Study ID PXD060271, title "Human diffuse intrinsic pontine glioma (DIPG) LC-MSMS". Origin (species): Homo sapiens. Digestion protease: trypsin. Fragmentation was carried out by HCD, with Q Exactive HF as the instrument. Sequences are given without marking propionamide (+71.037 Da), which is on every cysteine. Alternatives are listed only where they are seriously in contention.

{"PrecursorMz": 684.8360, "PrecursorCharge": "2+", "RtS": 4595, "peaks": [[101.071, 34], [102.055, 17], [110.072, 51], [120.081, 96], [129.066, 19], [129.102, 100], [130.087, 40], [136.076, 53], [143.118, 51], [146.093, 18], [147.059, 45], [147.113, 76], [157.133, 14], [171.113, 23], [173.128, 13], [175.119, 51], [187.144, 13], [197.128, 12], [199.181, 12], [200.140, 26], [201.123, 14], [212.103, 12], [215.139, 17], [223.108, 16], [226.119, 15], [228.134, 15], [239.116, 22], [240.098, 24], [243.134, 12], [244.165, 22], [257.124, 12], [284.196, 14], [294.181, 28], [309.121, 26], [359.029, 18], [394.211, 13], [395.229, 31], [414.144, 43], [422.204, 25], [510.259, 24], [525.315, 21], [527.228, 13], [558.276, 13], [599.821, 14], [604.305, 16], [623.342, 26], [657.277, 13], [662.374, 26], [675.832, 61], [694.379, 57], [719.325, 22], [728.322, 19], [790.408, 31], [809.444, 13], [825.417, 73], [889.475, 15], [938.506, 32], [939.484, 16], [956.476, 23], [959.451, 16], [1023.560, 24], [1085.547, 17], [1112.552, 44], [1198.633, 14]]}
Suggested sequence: QQCLMALDTFK [99%]
Modifications: only the fixed ones
Formula: C59H97N15O18S2
Calculated mass: 1367.6577 Da
Mass error: -0.2 ppm
Intensity explained: 49%
Cleavages seen: 9 of 10
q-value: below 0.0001
Protein: CCAAT/enhancer-binding protein zeta (CEBPZ, Q03701)
Location: 280-290
Taxon: Homo sapiens
Observed mass: 1367.657 Da
Order not shown by the fragments: none
Annotated peaks:
a1 101.071
F immonium 120.081
y1-H2O 129.102
y1-NH3 130.087
y1 147.113
b2-H2O 239.116
b2-NH3 240.098
b2 257.124
y2 294.181
y3 395.229
b3-NH3 414.144
y4 510.259
b4-NH3 527.228
y5 623.342
b5-H2O 657.277
parent-H2O++ 675.832
y6 694.379
b6-H2O 728.322
y7 825.417
y8 938.506
y9 1112.552